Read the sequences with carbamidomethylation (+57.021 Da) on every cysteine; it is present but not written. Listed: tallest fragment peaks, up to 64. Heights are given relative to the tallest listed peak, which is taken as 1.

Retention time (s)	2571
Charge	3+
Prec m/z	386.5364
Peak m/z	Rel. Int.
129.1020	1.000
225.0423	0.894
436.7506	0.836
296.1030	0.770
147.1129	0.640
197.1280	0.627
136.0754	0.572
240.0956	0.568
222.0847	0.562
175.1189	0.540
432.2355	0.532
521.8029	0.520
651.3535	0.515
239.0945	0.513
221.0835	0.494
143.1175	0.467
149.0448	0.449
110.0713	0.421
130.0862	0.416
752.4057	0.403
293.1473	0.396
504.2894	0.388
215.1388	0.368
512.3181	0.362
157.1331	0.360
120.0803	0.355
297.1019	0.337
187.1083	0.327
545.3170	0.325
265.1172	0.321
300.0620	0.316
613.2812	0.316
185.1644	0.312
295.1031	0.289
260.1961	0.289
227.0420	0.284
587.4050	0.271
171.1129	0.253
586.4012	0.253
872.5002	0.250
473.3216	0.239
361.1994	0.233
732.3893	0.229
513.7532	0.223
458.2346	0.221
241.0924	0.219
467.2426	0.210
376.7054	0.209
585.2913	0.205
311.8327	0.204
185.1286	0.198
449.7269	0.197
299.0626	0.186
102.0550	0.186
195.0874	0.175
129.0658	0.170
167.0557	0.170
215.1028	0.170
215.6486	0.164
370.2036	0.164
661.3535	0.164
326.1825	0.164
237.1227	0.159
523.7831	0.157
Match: LEYTFSNKR, very high
Modifications: none; Calculated mass: 1156.5877 Da; Matched intensity: 19%; Bond coverage: 5 of 8; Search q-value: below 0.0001; Neutral mass: 1156.587 Da; Order taken from the database: L1-E2, S6-K8
Assigned peaks: immonium E (102.0550); immonium F (120.0803); immonium Y (136.0754); y1+ (175.1189); a2+ (215.1388); y5++ (326.1825); y6++ (376.7054); y7-NH3++ (449.7269); y7++ (458.2346); y4+ (504.2894); y8-H2O++ (513.7532); y5+ (651.3535); y6+ (752.4057)

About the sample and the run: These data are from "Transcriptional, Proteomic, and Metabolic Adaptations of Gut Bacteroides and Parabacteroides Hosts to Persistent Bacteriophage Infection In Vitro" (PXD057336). Digested with trypsin. How were the spectra acquired? On Orbitrap Exploris 480, using HCD.